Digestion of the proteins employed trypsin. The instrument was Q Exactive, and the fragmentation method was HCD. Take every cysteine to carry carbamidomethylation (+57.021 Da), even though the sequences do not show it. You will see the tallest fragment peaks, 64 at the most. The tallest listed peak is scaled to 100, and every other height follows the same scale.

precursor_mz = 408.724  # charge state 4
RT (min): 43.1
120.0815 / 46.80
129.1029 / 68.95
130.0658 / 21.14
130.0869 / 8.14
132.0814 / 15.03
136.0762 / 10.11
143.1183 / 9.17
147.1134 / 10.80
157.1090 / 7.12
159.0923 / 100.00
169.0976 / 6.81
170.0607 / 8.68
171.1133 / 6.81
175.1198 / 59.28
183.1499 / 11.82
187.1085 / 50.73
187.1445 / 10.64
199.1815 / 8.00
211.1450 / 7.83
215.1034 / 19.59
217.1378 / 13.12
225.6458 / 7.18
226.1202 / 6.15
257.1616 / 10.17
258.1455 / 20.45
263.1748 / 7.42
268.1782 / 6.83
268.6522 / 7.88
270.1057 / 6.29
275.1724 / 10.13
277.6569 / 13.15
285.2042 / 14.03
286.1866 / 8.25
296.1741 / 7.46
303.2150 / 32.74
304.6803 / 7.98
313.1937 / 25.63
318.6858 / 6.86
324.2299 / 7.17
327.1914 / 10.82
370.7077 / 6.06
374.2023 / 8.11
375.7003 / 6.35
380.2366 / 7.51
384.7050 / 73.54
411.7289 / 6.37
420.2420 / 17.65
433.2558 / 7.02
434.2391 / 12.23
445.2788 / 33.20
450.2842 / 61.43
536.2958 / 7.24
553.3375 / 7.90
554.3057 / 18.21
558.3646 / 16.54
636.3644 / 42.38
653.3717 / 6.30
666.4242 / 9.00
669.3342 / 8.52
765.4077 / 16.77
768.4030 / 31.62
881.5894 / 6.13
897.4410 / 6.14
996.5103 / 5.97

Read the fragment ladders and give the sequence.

For the precursor at m/z 408.724 in charge state 4+, the neutral mass is 1630.867 Da.

y series, C-terminal residue first, counted from water plus a proton (19.018):
y1 175.1198: +156.1020 = R
y2 303.2150: +128.0952 = K
y3 450.2842: +147.0692 = F
y4 636.3644: +186.0802 = W
y5 765.4077: +129.0433 = E
Difference between MH+ and the last y ion: 866.47 = an unresolved gap

Reading the b ions from the N-terminus, with a proton (1.007) as the start:
b2 285.2042: +284.1969 = perhaps K + R (order unknown)
b? 554.3057: +269.1015 = an unresolved gap
b? 653.3717: +99.0660 = V
b? 768.4030: +115.0313 = D
b? 996.5103: +228.1073 = perhaps D + L/I, or E + V, or M + P (order unknown)

Given the precursor mass, the b ion at 768.4030 and the y ion at 765.4077 break bonds that are 99.07 apart: V

Putting the steps together: <gap 284.1969><gap 269.1015>VDVEWFKR. This is not a full sequence.

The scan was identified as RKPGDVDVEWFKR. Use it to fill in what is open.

- RK: calculated 284.196, observed 284.1969
- PGD: calculated 269.101, observed 269.1015
The whole peptide comes to 1630.858 Da, against 1630.867 measured.

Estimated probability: 0.99
Assignments:
120.0815 → immonium F
157.1090 → y1-H2O
159.0923 → immonium W
175.1198 → y1
187.1085 → DV-CO internal
215.1034 → DV internal
225.6458 → y3 2+
268.1782 → b2-NH3
268.6522 → b5-H2O 2+
277.6569 → b5 2+
285.2042 → b2
286.1866 → y2-NH3
303.2150 → y2
318.6858 → y4 2+
327.1914 → b6 2+
374.2023 → y5-H2O 2+
375.7003 → b7-H2O 2+
384.7050 → b7 2+
433.2558 → y3-NH3
434.2391 → b8 2+
450.2842 → y3
536.2958 → b5-H2O
554.3057 → b5
636.3644 → y4
653.3717 → b6
765.4077 → y5
768.4030 → b7
996.5103 → b9